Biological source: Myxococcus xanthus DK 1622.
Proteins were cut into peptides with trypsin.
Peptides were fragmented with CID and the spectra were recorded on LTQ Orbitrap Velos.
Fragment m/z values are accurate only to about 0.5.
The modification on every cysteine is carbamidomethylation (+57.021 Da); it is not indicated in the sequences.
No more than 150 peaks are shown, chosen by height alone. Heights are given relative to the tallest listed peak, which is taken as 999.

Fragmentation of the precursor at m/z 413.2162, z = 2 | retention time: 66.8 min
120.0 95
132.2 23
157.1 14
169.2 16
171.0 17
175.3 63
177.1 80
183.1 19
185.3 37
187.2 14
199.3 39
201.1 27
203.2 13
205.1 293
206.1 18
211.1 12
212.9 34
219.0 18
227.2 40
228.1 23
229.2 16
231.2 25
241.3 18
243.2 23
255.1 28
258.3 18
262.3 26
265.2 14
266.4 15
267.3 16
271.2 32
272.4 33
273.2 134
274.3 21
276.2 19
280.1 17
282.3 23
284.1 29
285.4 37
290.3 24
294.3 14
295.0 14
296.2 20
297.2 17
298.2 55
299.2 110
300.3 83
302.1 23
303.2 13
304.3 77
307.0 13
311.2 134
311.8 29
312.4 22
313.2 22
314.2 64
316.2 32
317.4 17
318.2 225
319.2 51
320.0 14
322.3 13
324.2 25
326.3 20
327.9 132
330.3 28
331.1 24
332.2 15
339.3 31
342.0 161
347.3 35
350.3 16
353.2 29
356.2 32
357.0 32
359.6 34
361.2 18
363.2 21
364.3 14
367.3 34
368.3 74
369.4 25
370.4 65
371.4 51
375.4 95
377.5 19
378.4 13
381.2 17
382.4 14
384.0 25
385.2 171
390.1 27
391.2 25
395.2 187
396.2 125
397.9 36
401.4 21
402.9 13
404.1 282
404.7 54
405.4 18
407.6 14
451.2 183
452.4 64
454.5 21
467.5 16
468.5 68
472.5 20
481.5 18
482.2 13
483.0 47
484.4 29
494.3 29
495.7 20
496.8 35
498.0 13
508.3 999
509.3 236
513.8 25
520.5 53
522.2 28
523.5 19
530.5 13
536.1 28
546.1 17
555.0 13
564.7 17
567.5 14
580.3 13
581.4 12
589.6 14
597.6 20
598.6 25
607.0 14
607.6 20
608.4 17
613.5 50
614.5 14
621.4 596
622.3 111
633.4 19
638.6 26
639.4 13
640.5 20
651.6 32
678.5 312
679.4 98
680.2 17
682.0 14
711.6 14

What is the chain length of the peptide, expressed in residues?
Peptide length = 7 residues.

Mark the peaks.
m/z 175.3: y1 +R
m/z 451.2: y3 +FE
m/z 508.3: y4 +G
m/z 621.4: y5 +L
m/z 311.2: y5++
m/z 678.5: y6 +G
m/z 205.1: b2 +FG
m/z 318.2: b3 +L
m/z 375.4: b4 +G
m/z 177.1: a2
m/z 290.3: a3
m/z 404.1: precursor-H2O++
m/z 452.4: y3 isotope
m/z 509.3: y4 isotope
m/z 622.3: y5 isotope
m/z 679.4: y6 isotope

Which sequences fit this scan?
FGLGFER
Match confidence: confident

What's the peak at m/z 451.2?
It is y3 at m/z 451.2: the last 3 residues (FER), charge 1+.

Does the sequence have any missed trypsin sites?
Missed cleavages: none.